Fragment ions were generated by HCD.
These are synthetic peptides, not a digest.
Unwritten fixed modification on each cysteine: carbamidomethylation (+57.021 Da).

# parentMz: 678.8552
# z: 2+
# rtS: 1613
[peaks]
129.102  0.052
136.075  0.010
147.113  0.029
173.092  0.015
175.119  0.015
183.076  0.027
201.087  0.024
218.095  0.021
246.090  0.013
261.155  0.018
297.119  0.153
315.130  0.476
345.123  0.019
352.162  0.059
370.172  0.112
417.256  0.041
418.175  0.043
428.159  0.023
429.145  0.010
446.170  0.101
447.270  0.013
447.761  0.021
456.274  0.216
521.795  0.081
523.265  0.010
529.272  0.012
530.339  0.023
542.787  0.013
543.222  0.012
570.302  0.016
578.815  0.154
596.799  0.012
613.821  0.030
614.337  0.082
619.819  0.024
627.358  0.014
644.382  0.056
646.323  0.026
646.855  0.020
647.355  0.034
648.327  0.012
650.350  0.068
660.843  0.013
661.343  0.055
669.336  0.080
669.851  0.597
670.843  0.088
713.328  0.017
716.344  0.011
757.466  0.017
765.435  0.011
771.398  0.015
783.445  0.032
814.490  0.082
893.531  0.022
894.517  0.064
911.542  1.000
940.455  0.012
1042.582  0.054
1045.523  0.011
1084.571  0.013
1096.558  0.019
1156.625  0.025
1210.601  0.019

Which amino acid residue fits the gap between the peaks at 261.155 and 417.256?
Peak-to-peak difference 156.101; matches arginine (R), residue mass 156.101.

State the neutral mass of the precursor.
With 1.00728 as the proton mass, (m/z − 1.00728) × 2 = 1355.696 Da.

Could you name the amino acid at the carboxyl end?
Lysine, written K.

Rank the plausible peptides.
EANMPGLNIRNK (prob. 99%)

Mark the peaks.
129.102 = y1-H2O | 147.113 = y1 | 173.092 = a2 | 183.076 = b2-H2O | 201.087 = b2 | 218.095 = int(NM-CO) | 246.090 = int(NM) | 261.155 = y2 | 297.119 = b3-H2O | 315.130 = b3 | 417.256 = y3 | 418.175 = a4 | 428.159 = b4-H2O | 429.145 = b4-NH3 | 446.170 = b4 | 447.761 = y8-NH3²⁺ | 456.274 = y8²⁺ | 521.795 = y9²⁺ | 530.339 = y4 | 543.222 = b5 | 570.302 = y10-NH3²⁺ | 578.815 = y10²⁺ | 596.799 = b11-H2O²⁺ | 614.337 = y11²⁺ | 627.358 = y5-NH3 | 644.382 = y5 | 669.851 = prec-H2O²⁺ | 713.328 = b7 | 757.466 = y6 | 814.490 = y7 | 894.517 = y8-NH3 | 911.542 = y8 | 940.455 = b9 | 1042.582 = y9 | 1096.558 = b10 | 1156.625 = y10 | 1210.601 = b11

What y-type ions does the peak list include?
y1, y2, y3, y4, y5, y6, y7, y8, y9, y10 and y11.

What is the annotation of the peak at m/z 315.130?
m/z 315.130 corresponds to b3, i.e. the first 3 residues (EAN), charge 1+.

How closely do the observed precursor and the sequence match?
Calc. m/z 678.8563, error -1.6 ppm.